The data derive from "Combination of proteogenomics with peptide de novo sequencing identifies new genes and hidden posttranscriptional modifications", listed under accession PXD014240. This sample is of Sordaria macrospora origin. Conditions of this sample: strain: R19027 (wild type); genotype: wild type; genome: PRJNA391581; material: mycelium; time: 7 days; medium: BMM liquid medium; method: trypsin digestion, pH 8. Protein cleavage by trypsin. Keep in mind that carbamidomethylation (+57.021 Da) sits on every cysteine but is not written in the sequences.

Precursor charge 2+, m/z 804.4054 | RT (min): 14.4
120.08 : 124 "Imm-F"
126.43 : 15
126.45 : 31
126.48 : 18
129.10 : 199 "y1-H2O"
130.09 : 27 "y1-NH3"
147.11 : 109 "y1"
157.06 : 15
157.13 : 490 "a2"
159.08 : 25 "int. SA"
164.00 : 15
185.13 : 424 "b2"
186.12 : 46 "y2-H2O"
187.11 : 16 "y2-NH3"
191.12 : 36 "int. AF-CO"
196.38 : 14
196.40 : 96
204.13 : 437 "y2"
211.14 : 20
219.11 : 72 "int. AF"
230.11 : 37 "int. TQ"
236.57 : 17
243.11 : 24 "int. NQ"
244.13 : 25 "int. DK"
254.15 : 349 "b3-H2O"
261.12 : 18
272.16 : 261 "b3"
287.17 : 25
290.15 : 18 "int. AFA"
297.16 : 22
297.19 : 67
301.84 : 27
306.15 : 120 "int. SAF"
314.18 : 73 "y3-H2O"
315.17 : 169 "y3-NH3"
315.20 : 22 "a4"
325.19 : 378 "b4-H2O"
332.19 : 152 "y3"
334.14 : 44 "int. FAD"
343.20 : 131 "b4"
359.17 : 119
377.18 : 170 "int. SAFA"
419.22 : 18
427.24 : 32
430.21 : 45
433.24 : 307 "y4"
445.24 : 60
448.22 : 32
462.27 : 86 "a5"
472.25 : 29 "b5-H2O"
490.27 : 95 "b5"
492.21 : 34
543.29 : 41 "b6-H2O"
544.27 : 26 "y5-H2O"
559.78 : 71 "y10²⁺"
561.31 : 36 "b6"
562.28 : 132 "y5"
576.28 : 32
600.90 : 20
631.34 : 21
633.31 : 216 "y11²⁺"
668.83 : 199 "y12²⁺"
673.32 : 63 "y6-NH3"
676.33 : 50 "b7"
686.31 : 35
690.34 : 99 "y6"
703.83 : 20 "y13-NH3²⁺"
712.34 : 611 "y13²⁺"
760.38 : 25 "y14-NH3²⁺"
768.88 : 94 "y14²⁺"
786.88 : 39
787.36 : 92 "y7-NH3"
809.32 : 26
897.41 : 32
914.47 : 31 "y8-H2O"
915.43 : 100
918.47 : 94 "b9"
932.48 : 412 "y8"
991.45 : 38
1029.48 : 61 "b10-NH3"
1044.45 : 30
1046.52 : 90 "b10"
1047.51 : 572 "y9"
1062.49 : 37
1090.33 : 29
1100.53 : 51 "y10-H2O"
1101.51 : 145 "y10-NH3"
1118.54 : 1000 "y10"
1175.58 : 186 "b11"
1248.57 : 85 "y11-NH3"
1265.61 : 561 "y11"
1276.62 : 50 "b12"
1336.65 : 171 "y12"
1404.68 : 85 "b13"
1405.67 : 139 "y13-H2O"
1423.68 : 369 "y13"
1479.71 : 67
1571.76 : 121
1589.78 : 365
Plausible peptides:
1. ALSAFADKNQETQGK (prob. 99%)
Elemental formula: C68H110N20O25; Precursor mass error: +0.7 ppm; Intensity explained: 86%; Measured neutral mass: 1606.796 Da